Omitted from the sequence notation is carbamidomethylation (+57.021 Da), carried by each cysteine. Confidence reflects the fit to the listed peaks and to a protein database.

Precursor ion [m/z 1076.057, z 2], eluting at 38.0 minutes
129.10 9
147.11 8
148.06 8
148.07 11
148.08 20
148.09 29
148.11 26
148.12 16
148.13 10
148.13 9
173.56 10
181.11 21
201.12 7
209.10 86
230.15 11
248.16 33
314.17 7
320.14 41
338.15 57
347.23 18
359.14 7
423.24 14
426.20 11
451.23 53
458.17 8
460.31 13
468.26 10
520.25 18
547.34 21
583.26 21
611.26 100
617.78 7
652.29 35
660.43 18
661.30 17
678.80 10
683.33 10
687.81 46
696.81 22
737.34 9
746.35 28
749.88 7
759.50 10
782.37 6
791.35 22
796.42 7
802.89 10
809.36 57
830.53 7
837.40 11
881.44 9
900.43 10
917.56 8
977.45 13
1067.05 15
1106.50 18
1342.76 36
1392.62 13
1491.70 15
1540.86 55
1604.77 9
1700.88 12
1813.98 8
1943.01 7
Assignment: HAELCPTPAEQSAVLSLVTK
Estimated confidence: almost certain
PTMs: only the fixed ones
Formula: C93H155N25O31S
Explained intensity: 82%
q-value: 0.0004
Order not fixed by the main ion series: H1-A2, P6-T7, P8-A9
Interpreted peaks:
ion	m/z
y1-H2O	129.10
y1	147.11
a2	181.11
internal LS	201.12
b2	209.10
y2-H2O	230.15
y2	248.16
internal AEL	314.17
b3-H2O	320.14
b3	338.15
y3	347.23
internal CPT	359.14
a4	423.24
internal PAEQ	426.20
b4	451.23
y4	460.31
y5	547.34
a5	583.26
b5	611.26
b11++	617.78
b12-H2O++	652.29
y6	660.43
b12++	661.30
b13-H2O++	687.81
b13++	696.81
b14-H2O++	737.34
b14++	746.35
y7	759.50
b7-H2O	791.35
b15++	802.89
b7	809.36
y8	830.53
b16-H2O++	837.40
y9	917.56
b9	977.45
precursor-H2O++	1067.05
b10	1106.50
y13	1342.76
b13	1392.62
b14	1491.70
y15	1540.86
b15	1604.77
y16	1700.88
y17	1813.98
y18	1943.01

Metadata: The peptides come from proteins digested with trypsin. Analysis was carried out on Orbitrap Fusion.